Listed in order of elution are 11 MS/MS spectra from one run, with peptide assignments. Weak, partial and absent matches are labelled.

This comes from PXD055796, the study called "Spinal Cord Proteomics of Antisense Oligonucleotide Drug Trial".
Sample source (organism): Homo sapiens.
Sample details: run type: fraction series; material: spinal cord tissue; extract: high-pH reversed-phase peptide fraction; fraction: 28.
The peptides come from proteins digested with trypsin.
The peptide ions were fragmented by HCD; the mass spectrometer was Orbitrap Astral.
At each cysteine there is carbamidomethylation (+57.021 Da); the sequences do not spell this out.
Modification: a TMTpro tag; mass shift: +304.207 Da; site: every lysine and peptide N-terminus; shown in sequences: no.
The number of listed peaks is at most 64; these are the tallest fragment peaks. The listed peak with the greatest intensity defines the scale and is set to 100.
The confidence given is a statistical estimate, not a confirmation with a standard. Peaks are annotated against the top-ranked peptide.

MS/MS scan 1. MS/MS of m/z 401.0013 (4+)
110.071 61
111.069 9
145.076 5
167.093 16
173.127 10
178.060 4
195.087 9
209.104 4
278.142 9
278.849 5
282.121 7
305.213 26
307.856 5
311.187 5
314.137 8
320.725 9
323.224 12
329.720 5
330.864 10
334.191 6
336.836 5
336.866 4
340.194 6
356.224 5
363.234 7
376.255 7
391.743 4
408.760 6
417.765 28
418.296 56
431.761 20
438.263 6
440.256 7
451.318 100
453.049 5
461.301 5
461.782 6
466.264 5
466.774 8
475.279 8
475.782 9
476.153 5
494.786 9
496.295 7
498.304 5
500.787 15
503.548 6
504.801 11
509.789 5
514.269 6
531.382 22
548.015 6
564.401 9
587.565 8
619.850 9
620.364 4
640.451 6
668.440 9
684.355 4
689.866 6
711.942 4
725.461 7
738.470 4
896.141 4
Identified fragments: y1 = 451.318, y2 = 564.401, y4 = 738.470, y5++ = 438.263, y6++ = 466.774, b1 = 418.296, b2 = 531.382, b3 = 668.440, b4 = 725.461, b4++ = 363.234, b5++ = 431.761, b6++ = 475.279, b7-H2O++ = 509.789, a3 = 640.451, internal HG-CO = 167.093, internal HG = 195.087, internal GHS = 282.121, imm H = 110.071, cleaved tag = 305.213, b6++ isotope = 475.782
Suggested sequence: LLHGHSSLK picked at isotope +1 (secure)

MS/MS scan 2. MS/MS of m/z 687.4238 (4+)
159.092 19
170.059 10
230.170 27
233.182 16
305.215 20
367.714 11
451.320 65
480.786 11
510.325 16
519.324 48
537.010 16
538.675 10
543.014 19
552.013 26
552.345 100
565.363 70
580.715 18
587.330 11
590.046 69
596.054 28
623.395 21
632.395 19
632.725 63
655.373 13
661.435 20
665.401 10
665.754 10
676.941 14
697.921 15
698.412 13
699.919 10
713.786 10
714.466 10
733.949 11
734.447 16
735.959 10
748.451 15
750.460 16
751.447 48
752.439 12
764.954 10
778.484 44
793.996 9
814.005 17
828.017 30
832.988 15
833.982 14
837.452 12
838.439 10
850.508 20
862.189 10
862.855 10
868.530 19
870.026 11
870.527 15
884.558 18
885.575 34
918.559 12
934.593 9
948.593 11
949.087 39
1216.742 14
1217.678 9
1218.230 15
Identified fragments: y1 = 451.320, y2 = 565.363, y3 = 751.447, y4 = 850.508, b4++ = 714.466, b5++ = 778.484, b5+++ = 519.324, b6++ = 828.017, b6+++ = 552.345, b7++ = 884.558, b7+++ = 590.046, b8++ = 948.593, b8+++ = 632.725, b9+++ = 665.754, y3-NH3++ = 367.714, imm W = 159.092, cleaved tag = 305.215, b8++ isotope = 949.087
Suggested sequence: KKEEQVIQVWNK picked at isotope +1 (secure)

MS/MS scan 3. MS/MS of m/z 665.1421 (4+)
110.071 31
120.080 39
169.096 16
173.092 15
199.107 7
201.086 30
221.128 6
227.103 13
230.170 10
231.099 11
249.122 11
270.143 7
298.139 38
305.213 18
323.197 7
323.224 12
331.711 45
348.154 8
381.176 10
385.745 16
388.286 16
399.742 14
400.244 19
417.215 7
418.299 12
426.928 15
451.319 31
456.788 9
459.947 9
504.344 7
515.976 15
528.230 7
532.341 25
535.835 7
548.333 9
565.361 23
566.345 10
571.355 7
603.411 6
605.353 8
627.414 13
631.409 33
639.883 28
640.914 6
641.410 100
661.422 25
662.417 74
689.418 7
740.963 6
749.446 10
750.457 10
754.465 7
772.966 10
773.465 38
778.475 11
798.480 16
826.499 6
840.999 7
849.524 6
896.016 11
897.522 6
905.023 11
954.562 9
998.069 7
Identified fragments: y1 = 451.319, y2 = 565.361, y3 = 662.417, y3++ = 331.711, y4 = 749.446, b1 = 418.299, b2 = 532.341, b3 = 631.409, b4 = 778.475, b6++ = 641.410, b8++ = 754.465, b11++ = 905.023, b12++ = 954.562, b13++ = 998.069, y2-NH3 = 548.333, y3-NH3++ = 323.197, b11-H2O++ = 896.016, a2 = 504.344, a3 = 603.411, internal AT = 173.092, internal PE-CO = 199.107, internal EA = 201.086, internal PE = 227.103, internal TE = 231.099, internal PEA = 298.139, internal PEATE = 528.230, imm F = 120.080, cleaved tag = 305.213
Suggested sequence: LNVFAKPEATEVSPNK picked at isotope +1 (secure)

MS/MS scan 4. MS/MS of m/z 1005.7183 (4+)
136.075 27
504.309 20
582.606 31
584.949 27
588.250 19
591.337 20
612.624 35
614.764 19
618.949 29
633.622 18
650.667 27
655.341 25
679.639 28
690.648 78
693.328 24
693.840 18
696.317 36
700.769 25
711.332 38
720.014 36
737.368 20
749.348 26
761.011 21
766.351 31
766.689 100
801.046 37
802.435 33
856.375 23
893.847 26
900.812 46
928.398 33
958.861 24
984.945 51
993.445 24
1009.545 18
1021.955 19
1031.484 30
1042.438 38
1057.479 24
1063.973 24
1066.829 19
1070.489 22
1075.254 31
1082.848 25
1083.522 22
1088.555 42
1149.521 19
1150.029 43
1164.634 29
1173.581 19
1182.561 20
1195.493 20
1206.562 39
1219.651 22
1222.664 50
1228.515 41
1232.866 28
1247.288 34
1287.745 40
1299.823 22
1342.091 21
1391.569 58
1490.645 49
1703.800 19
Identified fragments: y7 = 928.398, y8 = 1042.438, y9 = 1228.515, y9++ = 614.764, y10 = 1391.569, y11 = 1490.645, b14+++ = 633.622, b15++ = 993.445, b16+++ = 696.317, b17+++ = 720.014, b17-H2O++ = 1070.489, b19-H2O++ = 1149.521, imm Y = 136.075, b19-H2O++ isotope = 1150.029
Suggested sequence: M[+15.9949]YFLTAHHCGMGTASTAASIVVYWNYQNSTCR picked at isotope +2 (probable); or MYFLTAHHCGM[+15.9949]GTASTAASIVVYWNYQNSTCR picked at isotope +2 (outside chance)

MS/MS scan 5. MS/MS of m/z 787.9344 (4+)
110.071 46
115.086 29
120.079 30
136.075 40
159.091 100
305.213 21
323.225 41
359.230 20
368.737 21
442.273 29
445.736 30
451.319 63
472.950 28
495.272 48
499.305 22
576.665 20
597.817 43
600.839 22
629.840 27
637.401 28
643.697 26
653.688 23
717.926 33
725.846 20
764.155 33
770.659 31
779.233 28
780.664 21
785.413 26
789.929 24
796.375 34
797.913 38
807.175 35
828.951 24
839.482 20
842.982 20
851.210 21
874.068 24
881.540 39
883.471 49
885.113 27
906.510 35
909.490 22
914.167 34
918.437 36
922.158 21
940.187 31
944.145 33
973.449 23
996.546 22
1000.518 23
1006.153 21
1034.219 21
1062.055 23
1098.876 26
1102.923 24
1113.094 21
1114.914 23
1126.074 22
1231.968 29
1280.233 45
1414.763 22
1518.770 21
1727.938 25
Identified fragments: none made
Suggested sequence: unassigned

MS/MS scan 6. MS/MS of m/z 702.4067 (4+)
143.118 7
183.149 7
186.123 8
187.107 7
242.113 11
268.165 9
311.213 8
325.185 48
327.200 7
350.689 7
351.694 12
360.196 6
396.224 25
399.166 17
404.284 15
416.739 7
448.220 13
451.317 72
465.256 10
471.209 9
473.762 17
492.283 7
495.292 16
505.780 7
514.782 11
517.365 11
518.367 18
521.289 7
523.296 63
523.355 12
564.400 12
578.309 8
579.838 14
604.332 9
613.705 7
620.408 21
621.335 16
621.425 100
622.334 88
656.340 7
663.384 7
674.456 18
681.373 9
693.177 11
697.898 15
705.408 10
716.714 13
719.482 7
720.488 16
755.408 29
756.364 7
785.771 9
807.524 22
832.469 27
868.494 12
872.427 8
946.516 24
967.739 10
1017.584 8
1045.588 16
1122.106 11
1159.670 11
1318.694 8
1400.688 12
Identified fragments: y1 = 451.317, y2 = 564.400, y3 = 621.425, y3++ = 311.213, y4 = 720.488, y5 = 807.524, b2 = 521.289, b3 = 622.334, b5 = 832.469, b6 = 946.516, b7 = 1045.588, b9 = 1318.694, b3-H2O = 604.332, a7 = 1017.584, parent-NH3++++ = 697.898, internal SPG = 242.113, internal PGI = 268.165, internal PLN = 325.185, internal LNV = 327.200, internal PGIQ = 396.224, internal PGIQV = 495.292
Suggested sequence: DTTPLNVLCSPGIQVVSVGIK picked at isotope +1 (secure)

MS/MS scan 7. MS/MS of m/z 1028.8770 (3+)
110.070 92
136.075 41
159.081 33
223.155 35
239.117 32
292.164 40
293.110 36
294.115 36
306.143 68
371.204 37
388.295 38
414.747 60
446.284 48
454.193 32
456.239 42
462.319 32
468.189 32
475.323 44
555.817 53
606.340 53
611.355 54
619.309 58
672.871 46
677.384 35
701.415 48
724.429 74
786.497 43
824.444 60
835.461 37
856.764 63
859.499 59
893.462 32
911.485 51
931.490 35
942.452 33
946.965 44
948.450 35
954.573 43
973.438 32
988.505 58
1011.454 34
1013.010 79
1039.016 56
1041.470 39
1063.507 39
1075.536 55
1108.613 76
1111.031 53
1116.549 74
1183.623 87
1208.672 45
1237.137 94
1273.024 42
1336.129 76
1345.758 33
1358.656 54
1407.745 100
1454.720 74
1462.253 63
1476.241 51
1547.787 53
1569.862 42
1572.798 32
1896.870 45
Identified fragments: y2 = 611.355, y3 = 724.429, y6 = 1108.613, y8++ = 672.871, y11++ = 859.499, b3 = 606.340, b4 = 677.384, b5 = 824.444, b6 = 911.485, b14++ = 988.505, b16++ = 1116.549, b18++ = 1237.137, y4-NH3 = 835.461, b6-H2O = 893.462, internal AFS = 306.143, imm H = 110.070, imm Y = 136.075
Suggested sequence: TEAAFSYYEFLLHVQQQICK picked at isotope +1 (secure)

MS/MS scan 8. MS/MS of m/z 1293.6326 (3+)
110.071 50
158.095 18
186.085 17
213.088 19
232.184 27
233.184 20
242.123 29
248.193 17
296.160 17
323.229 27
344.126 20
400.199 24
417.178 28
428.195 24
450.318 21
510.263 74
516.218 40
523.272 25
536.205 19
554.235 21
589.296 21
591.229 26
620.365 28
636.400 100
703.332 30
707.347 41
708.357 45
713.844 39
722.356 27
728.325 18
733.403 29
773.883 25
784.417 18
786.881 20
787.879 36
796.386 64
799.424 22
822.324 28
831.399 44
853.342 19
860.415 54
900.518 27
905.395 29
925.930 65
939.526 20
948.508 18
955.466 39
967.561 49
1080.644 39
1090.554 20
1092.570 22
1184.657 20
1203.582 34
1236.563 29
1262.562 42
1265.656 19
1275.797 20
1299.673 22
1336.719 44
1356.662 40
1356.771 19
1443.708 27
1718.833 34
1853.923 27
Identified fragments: y3 = 636.400, y6 = 967.561, y7 = 1080.644, b7 = 1090.554, b9 = 1356.662, b10 = 1443.708, b10++ = 722.356, b12++ = 831.399, b13 = 1718.833, b10-NH3++ = 713.844, b11-H2O++ = 786.881, internal PCGI = 428.195, imm H = 110.071
Suggested sequence: AQVCQQAEHSFAGMPCGIMDQFISLMGQK picked at isotope +1 (favoured)

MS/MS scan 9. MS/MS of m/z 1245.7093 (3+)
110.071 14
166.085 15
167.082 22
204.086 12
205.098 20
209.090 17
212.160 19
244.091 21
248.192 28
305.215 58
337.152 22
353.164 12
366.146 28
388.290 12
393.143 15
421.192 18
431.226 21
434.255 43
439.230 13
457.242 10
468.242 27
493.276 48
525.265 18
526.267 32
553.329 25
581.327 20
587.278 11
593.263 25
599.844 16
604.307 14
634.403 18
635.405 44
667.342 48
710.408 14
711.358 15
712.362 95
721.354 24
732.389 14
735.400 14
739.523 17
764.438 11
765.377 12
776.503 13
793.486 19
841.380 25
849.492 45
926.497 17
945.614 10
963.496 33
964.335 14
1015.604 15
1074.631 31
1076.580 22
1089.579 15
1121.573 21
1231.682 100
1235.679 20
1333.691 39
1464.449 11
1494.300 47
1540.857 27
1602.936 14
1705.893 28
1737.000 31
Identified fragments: y3 = 635.405, y4 = 764.438, y8 = 1231.682, b1 = 434.255, b2 = 581.327, b3 = 712.362, b6 = 963.496, b7 = 1076.580, b9 = 1333.691, a2 = 553.329, internal PIEQ = 468.242, internal PPGLQ = 493.276, internal PGLQE = 525.265, internal PFVK = 776.503, cleaved tag = 305.215, internal PGLQE isotope = 526.267
Suggested sequence: EFMPPGLQELIPFVKPAPIEQEPSK picked at isotope +1 (probable)

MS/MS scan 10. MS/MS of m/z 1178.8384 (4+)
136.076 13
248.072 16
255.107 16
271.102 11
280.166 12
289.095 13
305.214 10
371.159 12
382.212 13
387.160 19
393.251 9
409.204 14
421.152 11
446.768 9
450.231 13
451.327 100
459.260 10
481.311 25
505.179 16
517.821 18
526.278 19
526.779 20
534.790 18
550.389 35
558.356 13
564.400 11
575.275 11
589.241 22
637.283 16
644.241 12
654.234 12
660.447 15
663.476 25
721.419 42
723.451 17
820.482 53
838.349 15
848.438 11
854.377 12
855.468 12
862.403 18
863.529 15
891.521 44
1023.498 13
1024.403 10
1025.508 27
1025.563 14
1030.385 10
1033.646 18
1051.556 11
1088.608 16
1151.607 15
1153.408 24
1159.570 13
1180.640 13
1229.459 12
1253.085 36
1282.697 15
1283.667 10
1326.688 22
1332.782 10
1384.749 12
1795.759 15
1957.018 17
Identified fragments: y1 = 451.327, y2 = 550.389, y3 = 663.476, y6 = 1033.646, y9 = 1332.782, b3 = 558.356, b4 = 721.419, b5 = 820.482, b6 = 891.521, b7 = 1051.556, b9 = 1326.688, a6 = 863.529, internal SQGN = 387.160, internal PVYV = 459.260, imm Y = 136.076, cleaved tag = 305.214
Suggested sequence: GPVYVACQFPISLLQACSGMNDPDFGYSQGNPCILVK picked at isotope +1 (probable)

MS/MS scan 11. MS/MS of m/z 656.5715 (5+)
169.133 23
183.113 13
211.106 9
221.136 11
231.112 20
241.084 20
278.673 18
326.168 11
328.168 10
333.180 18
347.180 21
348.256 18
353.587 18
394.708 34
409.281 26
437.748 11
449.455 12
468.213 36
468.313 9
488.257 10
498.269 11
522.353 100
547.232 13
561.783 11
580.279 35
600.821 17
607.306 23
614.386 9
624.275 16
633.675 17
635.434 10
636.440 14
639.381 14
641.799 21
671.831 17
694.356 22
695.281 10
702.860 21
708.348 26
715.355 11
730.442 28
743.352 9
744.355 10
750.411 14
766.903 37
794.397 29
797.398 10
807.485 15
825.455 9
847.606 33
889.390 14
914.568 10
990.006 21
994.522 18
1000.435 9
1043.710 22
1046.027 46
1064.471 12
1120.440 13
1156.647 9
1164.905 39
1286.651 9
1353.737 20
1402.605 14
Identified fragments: y2 = 522.353, y3 = 635.434, y5 = 847.606, y7 = 1043.710, b2 = 580.279, b4 = 794.397, y3 isotope = 636.440
Suggested sequence: DCLTPVMAVNMLTQQEVPVVILAK picked at isotope +1 (uncertain)